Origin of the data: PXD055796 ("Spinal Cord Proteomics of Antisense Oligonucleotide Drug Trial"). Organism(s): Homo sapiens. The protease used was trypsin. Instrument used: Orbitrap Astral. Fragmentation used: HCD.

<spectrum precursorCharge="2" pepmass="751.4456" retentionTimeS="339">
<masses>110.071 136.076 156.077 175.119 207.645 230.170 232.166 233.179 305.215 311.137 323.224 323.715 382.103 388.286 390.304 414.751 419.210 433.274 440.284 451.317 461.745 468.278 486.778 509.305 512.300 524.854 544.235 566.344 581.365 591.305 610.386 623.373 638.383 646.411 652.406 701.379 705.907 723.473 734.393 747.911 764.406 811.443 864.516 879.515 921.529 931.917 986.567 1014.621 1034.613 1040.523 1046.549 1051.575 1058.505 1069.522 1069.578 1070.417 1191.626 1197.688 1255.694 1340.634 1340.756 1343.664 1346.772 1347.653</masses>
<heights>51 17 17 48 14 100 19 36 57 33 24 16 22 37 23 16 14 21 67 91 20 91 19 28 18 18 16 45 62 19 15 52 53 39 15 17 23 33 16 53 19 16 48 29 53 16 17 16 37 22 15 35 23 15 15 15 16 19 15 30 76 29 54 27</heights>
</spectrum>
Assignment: (tmtpro)-YLGIQGDK(tmtpro) (confident)
Modified residues: a TMTpro tag on the N-terminus and a TMTpro tag on K8
Calculated mass: 1500.8797 Da
Precursor error: -2.0 ppm
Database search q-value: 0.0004
Measured neutral mass: 1500.877 Da
Residues whose order the peaks leave open: I4-Q5
Fragment annotation:
136.076  Y immonium
305.215  tag ion
440.284  a1
451.317  y1
468.278  b1
509.305  y7-NH3++
566.344  y2
581.365  b2
610.386  a3
623.373  y3
638.383  b3
734.393  y4-NH3
864.516  y5
879.515  b5
921.529  y6
1034.613  y7
1051.575  b7